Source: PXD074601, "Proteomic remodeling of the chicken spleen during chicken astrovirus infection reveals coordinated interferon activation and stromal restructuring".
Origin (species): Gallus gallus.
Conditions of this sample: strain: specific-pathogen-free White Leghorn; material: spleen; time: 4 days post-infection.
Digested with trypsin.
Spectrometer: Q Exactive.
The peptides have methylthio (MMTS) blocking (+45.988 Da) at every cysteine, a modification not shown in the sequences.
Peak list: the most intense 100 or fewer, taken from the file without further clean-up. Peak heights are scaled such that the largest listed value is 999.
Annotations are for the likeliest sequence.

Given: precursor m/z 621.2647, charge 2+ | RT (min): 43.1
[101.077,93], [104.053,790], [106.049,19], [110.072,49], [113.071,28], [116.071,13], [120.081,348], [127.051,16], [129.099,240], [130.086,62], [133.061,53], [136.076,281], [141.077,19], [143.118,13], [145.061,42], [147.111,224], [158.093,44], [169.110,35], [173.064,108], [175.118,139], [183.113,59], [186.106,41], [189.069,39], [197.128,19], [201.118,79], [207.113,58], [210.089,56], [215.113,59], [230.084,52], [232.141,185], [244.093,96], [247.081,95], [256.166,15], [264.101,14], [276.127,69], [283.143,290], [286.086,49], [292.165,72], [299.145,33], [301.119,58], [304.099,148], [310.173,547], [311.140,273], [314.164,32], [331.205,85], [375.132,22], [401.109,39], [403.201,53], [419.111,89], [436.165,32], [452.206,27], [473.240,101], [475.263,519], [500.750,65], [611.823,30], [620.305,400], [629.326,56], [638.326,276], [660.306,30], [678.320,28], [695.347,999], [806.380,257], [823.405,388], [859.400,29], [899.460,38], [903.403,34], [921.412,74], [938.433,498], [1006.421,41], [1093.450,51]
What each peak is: 175.118 -> y1 +R; 232.141 -> y2 +G; 475.263 -> y5 +GSV; 638.326 -> y6 +Y; 695.347 -> y7 +G; 823.405 -> y8 +Q; 938.433 -> y9 +D; 304.099 -> b3 +DGM; 158.093 -> y1-NH3; 215.113 -> y2-NH3; 678.320 -> y7-NH3; 806.380 -> y8-NH3; 403.201 -> y8-H2O²⁺; 921.412 -> y9-NH3; 286.086 -> b3-H2O; 401.109 -> b4-H2O; 145.061 -> a2; 189.069 -> int. GM; 244.093 -> int. DQ; 375.132 -> int. MDQ; 104.053 -> immonium M; 136.076 -> immonium Y
Putative peptide: DGMDQGYGSVGR
P(correct): 99%
Mods: none
Formula: C49H76N16O20S
Calculated mass: 1240.5142 Da
Explained intensity: 54%
Neutral mass: 1240.515 Da
Stretches of unproven order: D1-M3, G8-V10